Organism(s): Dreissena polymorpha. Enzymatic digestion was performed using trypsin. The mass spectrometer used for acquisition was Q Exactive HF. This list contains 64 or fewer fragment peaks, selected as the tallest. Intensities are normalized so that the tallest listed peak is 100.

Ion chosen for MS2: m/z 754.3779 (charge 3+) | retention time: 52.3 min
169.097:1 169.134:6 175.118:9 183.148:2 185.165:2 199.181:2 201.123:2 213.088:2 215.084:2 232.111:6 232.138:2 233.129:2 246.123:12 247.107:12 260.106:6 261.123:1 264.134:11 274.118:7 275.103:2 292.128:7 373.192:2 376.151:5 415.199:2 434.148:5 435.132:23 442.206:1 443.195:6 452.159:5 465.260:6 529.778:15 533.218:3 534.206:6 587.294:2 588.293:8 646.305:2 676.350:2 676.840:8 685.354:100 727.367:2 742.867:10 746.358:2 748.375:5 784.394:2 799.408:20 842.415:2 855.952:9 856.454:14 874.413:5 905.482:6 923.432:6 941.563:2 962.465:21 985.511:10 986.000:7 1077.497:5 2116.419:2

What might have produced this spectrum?
QYC[Carbamidomethyl]VILDPVDEKGRPQMGR (0.99)

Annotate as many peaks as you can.
685.354 → y12(2+)
435.132 → b3-NH3
799.408 → y14(2+)
529.778 → y9(2+)
856.454 → y15(2+) isotope
246.123 → y4(2+)
264.134 → a2
985.511 → y17(2+)
742.867 → y13(2+)
175.118 → y1
855.952 → y15(2+)
676.840 → y12-NH3(2+)
588.293 → y5
274.118 → b2-H2O
292.128 → b2
465.260 → y8(2+)
534.206 → b4-NH3
260.106 → internal-C[Carbamidomethyl]V
232.111 → internal-C[Carbamidomethyl]V-CO
905.482 → y16(2+)
748.375 → prec-H2O(3+)
452.159 → b3
434.148 → b3-H2O
874.413 → b7-H2O
533.218 → b4-H2O
676.350 → y12-H2O(2+)
275.103 → b2-NH3
784.394 → y7-NH3
587.294 → y10(2+)
727.367 → y6-NH3
646.305 → b5-H2O
373.192 → internal-C[Carbamidomethyl]VI
232.138 → y2
213.088 → internal-DP

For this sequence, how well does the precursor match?
The calculated m/z is 754.3770, so the error is +1.2 ppm.